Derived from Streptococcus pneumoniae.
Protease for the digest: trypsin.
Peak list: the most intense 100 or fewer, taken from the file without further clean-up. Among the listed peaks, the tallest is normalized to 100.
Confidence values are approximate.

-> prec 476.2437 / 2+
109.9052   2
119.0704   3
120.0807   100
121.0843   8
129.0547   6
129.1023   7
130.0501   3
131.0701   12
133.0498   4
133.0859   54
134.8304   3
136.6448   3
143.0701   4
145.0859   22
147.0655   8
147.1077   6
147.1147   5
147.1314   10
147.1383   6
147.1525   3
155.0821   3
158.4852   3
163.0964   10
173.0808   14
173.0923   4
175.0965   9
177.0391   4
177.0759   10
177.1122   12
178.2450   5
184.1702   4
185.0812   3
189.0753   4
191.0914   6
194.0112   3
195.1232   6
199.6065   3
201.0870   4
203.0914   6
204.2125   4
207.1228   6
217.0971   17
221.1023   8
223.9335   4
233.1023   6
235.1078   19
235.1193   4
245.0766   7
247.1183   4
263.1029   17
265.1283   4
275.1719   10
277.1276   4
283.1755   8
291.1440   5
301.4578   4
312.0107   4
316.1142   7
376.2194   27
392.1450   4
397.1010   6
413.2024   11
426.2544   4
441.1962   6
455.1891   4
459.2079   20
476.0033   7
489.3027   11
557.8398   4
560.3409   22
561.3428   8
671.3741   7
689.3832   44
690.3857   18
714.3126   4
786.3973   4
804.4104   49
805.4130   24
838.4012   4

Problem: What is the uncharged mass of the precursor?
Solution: It is 950.473 Da, since (m/z − 1.00728) × 2 gives that value.

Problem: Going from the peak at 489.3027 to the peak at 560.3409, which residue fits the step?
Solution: Spacing 71.0382 -> alanine (A), residue mass 71.0371.

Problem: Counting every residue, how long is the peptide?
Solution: Residues: 9.

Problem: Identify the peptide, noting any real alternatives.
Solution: FDEALTGAK
Assignment confidence: very strong, 99%

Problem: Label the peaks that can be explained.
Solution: 147.11 y1; 275.17 y3; 376.22 y4; 489.30 y5; 560.34 y6; 689.38 y7; 804.41 y8; 263.10 b2; 392.15 b3; 129.10 y1-H2O; 671.37 y7-H2O; 786.40 y8-H2O; 235.11 a2; 173.09 int EA-CO; 201.09 int EA; 245.08 int DE; 316.11 int DEA; 120.08 immonium F; 121.08 immonium F 13C; 561.34 y6 13C; 690.39 y7 13C; 805.41 y8 13C

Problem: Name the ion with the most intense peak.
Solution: The peak at m/z 120.0807 is assigned to immonium F, which represents the immonium ion of phenylalanine.

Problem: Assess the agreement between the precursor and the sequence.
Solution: Error in ppm: +2.0 (calculated m/z 476.2427).

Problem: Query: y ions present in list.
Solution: y1, y3, y4, y5, y6, y7 and y8.